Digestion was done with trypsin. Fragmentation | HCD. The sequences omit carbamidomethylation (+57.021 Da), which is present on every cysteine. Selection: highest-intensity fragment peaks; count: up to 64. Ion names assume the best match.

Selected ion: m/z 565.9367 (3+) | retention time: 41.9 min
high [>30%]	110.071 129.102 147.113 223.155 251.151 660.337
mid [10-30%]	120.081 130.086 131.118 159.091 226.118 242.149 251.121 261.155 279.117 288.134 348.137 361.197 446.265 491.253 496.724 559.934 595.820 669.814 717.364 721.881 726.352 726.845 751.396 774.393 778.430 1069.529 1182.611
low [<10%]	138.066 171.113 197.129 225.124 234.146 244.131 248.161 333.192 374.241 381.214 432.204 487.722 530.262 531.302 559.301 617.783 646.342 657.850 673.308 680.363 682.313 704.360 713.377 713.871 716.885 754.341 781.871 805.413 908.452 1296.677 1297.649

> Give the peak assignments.
147.113: y1; 333.192: y2; 704.360: y5; 805.413: y6; 225.124: b2; 754.341: b6; 496.724: b8++; 617.783: b10++; 682.313: b11++; 129.102: y1-H2O; 130.086: y1-NH3; 669.814: y10-H2O++; 487.722: b8-H2O++; 673.308: b11-H2O++; 197.129: a2; 559.934: prec-H2O+++; 110.071: immonium H; 159.091: immonium W

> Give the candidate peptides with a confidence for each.
(-17.03)-QLDEREHTIEEWK
Probability: 99%
Other contenders: none

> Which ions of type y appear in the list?
y1, y2, y5 and y6.

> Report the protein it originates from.
Mitogen-activated protein kinase 8 (MAPK8, P45983, Homo sapiens), residues 341 to 353; number of other genes with the same peptide: 3.

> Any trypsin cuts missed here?
1: after R5.